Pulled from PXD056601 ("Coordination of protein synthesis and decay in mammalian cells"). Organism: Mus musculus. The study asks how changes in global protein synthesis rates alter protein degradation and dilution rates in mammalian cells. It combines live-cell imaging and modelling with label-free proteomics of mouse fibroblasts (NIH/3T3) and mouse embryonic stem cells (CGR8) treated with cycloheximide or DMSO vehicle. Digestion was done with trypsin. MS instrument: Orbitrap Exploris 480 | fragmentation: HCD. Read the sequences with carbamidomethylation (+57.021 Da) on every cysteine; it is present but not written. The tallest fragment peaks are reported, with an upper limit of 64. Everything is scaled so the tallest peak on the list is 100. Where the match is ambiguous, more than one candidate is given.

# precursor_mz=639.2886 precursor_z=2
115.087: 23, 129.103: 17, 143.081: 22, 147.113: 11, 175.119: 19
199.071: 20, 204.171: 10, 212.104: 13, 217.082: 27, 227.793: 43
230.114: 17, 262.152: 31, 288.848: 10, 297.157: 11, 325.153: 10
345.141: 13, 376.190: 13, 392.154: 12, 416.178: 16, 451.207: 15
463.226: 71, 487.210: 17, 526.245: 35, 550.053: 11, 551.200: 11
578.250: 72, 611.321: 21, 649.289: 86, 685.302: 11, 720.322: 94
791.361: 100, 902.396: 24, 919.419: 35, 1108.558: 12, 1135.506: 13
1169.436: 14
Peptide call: AASEQAAAN[+0.9840]SNSR, 0.55; or AASEQAAANSN[+0.9840]SR, 0.40
Organism: Mus musculus
Explained peaks (best match): 115.087 is a2, 143.081 is b2, 175.119 is y1, 199.071 is internal-SE-H2O, 212.104 is b3-H2O, 217.082 is internal-SE, 230.114 is b3, 262.152 is y2, 325.153 is y6²⁺, 345.141 is internal-SEQ, 376.190 is y3, 416.178 is internal-ASEQ, 451.207 is y9-H2O²⁺, 463.226 is y4, 487.210 is b5, 578.250 is y5, 649.289 is y6, 720.322 is y7, 791.361 is y8, 902.396 is b10, 919.419 is y9, 1135.506 is y11